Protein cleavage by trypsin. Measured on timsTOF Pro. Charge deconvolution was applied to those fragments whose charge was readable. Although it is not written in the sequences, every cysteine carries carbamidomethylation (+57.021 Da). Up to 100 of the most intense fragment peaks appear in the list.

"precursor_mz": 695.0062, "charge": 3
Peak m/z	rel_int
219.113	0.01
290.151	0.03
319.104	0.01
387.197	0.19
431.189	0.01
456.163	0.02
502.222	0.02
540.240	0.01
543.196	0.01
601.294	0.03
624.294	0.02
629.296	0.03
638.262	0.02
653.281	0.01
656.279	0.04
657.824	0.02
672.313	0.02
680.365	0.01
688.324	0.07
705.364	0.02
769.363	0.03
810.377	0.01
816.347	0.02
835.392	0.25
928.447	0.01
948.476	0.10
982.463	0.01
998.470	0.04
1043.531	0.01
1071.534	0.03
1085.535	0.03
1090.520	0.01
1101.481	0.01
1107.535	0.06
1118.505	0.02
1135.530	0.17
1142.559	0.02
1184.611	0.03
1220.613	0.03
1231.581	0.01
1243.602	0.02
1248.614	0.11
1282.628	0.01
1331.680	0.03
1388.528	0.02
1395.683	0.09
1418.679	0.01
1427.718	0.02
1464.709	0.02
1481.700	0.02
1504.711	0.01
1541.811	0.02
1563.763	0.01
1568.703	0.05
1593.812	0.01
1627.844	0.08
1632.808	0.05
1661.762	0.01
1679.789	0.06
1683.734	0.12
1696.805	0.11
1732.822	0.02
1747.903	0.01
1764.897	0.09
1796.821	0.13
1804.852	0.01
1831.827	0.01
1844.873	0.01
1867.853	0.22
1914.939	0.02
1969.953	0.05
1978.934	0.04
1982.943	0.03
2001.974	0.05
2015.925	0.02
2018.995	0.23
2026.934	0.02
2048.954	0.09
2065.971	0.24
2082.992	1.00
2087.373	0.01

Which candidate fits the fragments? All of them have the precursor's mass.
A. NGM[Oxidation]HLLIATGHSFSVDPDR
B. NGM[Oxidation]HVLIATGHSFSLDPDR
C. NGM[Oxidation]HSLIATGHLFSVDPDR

C = NGM[Oxidation]HSLIATGHLFSVDPDR. The b and y ions that match come to 13 for A, 9 for B and 23 for C.

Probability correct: 99%
Peaks accounted for:
mz,ion
319.10,b3
387.20,y3
456.16,b4
502.22,y4
543.20,b5
601.29,y5
638.26,b6-H2O
656.28,b6
657.82,y12++
688.32,y6
705.36,y13-H2O++
769.36,b7
835.39,y7
948.48,y8
998.47,b10
1071.53,b11-CH4SO
1085.54,y9
1107.54,a11
1118.51,b11-NH3
1135.53,b11
1142.56,y10
1184.61,b12-CH4SO
1220.61,a12
1231.58,b12-NH3
1243.60,y11
1248.61,b12
1331.68,b13-CH4SO
1395.68,b13
1427.72,y13
1464.71,b14-H2O
1563.76,b15-H2O
1627.84,y15
1632.81,b16-CH4SO
1679.79,b16-NH3
1696.81,b16
1764.90,y16
2082.99,precursor